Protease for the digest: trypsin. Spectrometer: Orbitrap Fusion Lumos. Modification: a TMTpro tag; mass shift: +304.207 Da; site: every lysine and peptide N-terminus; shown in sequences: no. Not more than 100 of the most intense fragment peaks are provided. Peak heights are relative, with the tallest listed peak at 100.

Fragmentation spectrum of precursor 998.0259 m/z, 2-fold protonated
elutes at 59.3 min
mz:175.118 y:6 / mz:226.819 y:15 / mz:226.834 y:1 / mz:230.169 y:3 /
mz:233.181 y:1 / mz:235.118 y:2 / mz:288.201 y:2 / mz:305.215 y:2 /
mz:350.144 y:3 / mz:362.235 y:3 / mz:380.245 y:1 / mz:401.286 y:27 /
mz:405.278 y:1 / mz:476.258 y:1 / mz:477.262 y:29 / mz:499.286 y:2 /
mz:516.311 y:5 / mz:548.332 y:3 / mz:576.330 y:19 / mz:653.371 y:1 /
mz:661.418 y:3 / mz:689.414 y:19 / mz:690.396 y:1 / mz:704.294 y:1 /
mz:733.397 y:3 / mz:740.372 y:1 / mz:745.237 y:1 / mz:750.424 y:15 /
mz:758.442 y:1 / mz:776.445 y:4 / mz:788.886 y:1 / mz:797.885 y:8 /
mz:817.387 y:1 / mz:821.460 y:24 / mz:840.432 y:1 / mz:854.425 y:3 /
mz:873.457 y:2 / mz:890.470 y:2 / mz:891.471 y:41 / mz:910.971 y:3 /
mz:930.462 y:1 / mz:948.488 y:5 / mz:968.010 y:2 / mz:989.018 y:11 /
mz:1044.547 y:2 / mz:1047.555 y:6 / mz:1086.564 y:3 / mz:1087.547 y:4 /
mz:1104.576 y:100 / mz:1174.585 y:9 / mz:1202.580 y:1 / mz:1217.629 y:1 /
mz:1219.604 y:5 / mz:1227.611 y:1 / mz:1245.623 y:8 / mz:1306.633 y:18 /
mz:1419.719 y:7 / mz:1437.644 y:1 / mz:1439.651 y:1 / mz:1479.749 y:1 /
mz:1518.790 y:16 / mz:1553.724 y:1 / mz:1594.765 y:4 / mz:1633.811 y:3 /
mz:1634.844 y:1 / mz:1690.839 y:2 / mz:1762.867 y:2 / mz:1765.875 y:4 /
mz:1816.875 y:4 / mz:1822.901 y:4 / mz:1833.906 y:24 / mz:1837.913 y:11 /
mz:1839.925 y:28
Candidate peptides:
  GDVISDGPEAPHDILR	firm, 99%
Modifications: only the fixed ones
Formula: C80[13C]7H140N22[15N]2O29
Calculated mass: 1994.0394 Da
Precursor error: -1.1 ppm
Intensity explained: 78%
Backbone bonds with an ion: 14 of 15
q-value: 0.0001
Residues the ladder does not order: P8-E9
Marked peaks: 175.12 [y(1)], 235.12 [int(PH)], 288.20 [y(2)], 305.22 [whole tag], 350.14 [int(PHD)], 362.24 [b(1)], 401.29 [y(3)], 477.26 [b(2)], 499.29 [y(4)-NH3], 516.31 [y(4)], 548.33 [a(3)], 576.33 [b(3)], 653.37 [y(5)], 661.42 [a(4)], 689.41 [b(4)], 733.40 [y(6)-NH3], 740.37 [b(12)++], 750.42 [y(6)], 758.44 [b(5)-H2O], 776.45 [b(5)], 788.89 [b(13)-H2O++], 797.89 [b(13)++], 821.46 [y(7)], 854.43 [b(14)++], 873.46 [b(6)-H2O], 891.47 [b(6)], 910.97 [b(15)++], 948.49 [b(7)], 989.02 [precursor-H2O++], 1047.56 [y(9)], 1086.56 [y(10)-H2O], 1087.55 [y(10)-NH3], 1104.58 [y(10)], 1174.59 [b(9)], 1202.58 [y(11)-NH3], 1217.63 [a(10)], 1219.60 [y(11)], 1227.61 [b(10)-H2O], 1245.62 [b(10)], 1306.63 [y(12)], 1419.72 [y(13)], 1479.75 [b(12)], 1518.79 [y(14)], 1594.77 [b(13)], 1633.81 [y(15)]